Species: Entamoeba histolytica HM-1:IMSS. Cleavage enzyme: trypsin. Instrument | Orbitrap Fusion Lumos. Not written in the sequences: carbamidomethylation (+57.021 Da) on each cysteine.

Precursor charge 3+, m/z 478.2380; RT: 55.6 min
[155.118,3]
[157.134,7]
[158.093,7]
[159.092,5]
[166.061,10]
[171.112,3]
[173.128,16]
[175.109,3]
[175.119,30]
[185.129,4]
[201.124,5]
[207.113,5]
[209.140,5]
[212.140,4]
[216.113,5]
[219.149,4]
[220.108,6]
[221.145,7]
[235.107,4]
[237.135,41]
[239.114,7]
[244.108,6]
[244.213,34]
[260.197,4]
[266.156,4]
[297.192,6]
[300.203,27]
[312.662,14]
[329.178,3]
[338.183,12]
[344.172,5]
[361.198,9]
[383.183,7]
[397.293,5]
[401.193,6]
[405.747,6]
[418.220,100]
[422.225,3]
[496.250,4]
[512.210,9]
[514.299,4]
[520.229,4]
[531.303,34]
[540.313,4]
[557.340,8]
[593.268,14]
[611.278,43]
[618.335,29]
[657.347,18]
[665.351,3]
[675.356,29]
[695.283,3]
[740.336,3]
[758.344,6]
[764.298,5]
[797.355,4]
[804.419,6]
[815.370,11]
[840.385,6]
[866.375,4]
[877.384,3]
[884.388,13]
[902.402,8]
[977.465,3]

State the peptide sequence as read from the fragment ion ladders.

The neutral mass calculated from the precursor m/z 478.2380 and charge 3+ is 1431.692 Da.

y-ion series, C-terminus onward, starting at 19.018 (water plus a proton):
y1 175.119: +156.101 = R
y2 361.198: +186.079 = W
y3 418.220: +57.022 = G
y4 531.303: +113.083 = L/I
y5 618.335: +87.032 = S
y6 675.356: +57.021 = G
End of the y ladder to MH+: 757.34 = an unresolved gap

b ions: N-terminus first, starting mass one proton (1.007):
b2 237.135: +236.128 = possibly H + V
b3 338.183: +101.048 = T
b5 496.250: +158.067 = possibly A + S, or G + T
b6 611.278: +115.028 = D
b7 758.344: +147.066 = F
b8 815.370: +57.026 = G
b9 902.402: +87.032 = S

From these steps alone: (236.128 Da)T(158.067 Da)DFGSLGWR. Read L as L or I.

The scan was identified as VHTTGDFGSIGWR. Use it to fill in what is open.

- VH: calculated 236.127, observed 236.128
- TG: calculated 158.069, observed 158.067
Calculated mass 1431.690 Da; observed 1431.692 Da.

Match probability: 99%
What each peak is: 175.119 is y1, 361.198 is y2, 418.220 is y3, 531.303 is y4, 266.156 is y4^2, 618.335 is y5, 675.356 is y6, 237.135 is b2, 338.183 is b3, 496.250 is b5, 611.278 is b6, 758.344 is b7, 815.370 is b8, 902.402 is b9, 158.093 is y1-NH3, 344.172 is y2-NH3, 401.193 is y3-NH3, 657.347 is y6-H2O, 329.178 is y6-H2O^2, 804.419 is y7-H2O, 593.268 is b6-H2O, 740.336 is b7-H2O, 797.355 is b8-H2O, 884.388 is b9-H2O, 209.140 is a2, 171.112 is IG internal, 173.128 is SI-CO internal, 201.124 is SI internal, 216.113 is GW-CO internal, 239.114 is HT internal, 244.108 is GW internal, 159.092 is imm W